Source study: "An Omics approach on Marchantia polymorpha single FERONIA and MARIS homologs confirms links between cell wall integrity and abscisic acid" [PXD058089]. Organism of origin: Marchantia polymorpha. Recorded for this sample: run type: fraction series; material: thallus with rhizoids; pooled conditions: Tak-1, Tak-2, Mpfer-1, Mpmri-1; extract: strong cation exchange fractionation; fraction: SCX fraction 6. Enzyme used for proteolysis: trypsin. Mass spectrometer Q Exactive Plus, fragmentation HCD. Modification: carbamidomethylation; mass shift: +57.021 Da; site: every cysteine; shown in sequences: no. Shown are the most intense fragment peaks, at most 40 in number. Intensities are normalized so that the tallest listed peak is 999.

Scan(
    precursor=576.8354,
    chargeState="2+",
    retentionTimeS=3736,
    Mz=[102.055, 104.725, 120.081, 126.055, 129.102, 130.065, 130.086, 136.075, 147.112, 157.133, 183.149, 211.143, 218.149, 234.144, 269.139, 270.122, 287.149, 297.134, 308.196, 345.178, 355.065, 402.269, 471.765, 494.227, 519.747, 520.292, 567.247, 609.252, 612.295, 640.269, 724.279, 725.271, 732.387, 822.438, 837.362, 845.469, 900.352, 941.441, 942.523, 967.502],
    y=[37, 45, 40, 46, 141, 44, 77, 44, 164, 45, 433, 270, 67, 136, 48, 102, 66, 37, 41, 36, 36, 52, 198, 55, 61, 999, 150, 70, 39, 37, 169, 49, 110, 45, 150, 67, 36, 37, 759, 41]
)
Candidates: {"LPPLSQDALAK": "confident, 99%"}
Modifications: none; Explained intensity: 68%; Peptide ends: one end was not made by the enzyme
Peak annotations:
- y10 2+, 520.292
- y9, 942.523
- a2, 183.149
- b2, 211.143
- y9 2+, 471.765
- y1, 147.112
- y1-H2O, 129.102
- y7, 732.387
- y1-NH3, 130.086
- y2, 218.149
- y8, 845.469
- y4, 402.269
- b8, 822.438
- b3, 308.196
- internal PLSQDA, 612.295